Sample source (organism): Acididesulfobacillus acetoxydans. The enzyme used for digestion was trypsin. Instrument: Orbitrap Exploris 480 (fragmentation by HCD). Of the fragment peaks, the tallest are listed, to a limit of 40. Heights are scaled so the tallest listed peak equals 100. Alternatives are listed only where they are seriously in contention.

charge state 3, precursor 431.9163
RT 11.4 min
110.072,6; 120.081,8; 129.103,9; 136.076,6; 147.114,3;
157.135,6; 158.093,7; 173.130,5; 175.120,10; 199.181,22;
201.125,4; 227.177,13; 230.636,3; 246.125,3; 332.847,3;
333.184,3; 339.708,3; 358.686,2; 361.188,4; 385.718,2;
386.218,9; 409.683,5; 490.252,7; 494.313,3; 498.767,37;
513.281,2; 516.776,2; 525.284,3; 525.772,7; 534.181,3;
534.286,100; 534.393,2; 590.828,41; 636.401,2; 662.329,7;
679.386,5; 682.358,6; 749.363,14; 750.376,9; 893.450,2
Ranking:
  LLAPERVEPNR [near certain]
PTMs: none
Precursor error: +5.4 ppm
Explained intensity: 68%
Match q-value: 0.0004
Protein match: Phosphate propanoyltransferase (DEACI_0805, A0A8S0XCS4)
Taxon: Acididesulfobacillus acetoxydans
Observed mass: 1292.727 Da
Fragment matches: 158.09: y1-NH3, 175.12: y1, 199.18: a2, 227.18: b2, 332.85: y8 3+, 333.18: y8 3+ isotope, 385.72: y6 2+, 386.22: y3, 490.25: y8-NH3 2+, 498.77: y8 2+, 525.28: y9-H2O 2+, 525.77: y9-NH3 2+, 534.29: y9 2+, 590.83: y10 2+